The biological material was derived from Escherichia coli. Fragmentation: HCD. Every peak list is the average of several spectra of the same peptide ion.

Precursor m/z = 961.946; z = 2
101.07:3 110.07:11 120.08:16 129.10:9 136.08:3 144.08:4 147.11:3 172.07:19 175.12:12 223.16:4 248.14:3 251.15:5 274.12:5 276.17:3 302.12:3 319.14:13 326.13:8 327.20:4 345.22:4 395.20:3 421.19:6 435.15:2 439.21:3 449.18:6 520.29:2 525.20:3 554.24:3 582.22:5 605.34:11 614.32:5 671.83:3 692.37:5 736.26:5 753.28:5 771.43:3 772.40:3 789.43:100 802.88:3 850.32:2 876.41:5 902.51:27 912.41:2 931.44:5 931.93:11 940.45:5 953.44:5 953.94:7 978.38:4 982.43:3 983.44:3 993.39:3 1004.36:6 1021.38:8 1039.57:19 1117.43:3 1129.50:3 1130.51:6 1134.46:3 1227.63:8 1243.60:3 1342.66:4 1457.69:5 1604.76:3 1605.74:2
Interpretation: (carb)-QFFDDGMHLPSPYGIR, 0.99
PTMs: carbamylation on the N-terminus; Formula: C87H123N23O25S; Explained intensity: 80%; Bonds covered: 13 of 15; From protein: Aerobic glycerol-3-phosphate dehydrogenase (glpD, P13035); Location: 212-227; Protein's organism: Escherichia coli
Annotation:
175.12: y1
345.22: y3
605.34: y5
692.37: y6
789.43: y7
902.51: y8
1039.57: y9
520.29: y9^2
1227.63: y11
614.32: y11^2
1342.66: y12
671.83: y12^2
1457.69: y13
1604.76: y14
802.88: y14^2
876.41: y15^2
172.07: b1
319.14: b2
753.28: b6
1021.38: b8
1134.46: b9
772.40: y7-17
302.12: b2-17
449.18: b3-17
736.26: b6-17
1004.36: b8-17
1117.43: b9-17
144.08: a1
993.39: a8
953.44: precursor-17^2
223.16: internal-HL-28
251.15: internal-HL
326.13: internal-GMH
435.15: internal-FDDG
439.21: internal-GMHL
525.20: internal-FFDD
101.07: Imm-Q
110.07: Imm-H
120.08: Imm-F
136.08: Imm-Y
953.94: precursor-17^2 M+1
1605.74: y14 M+1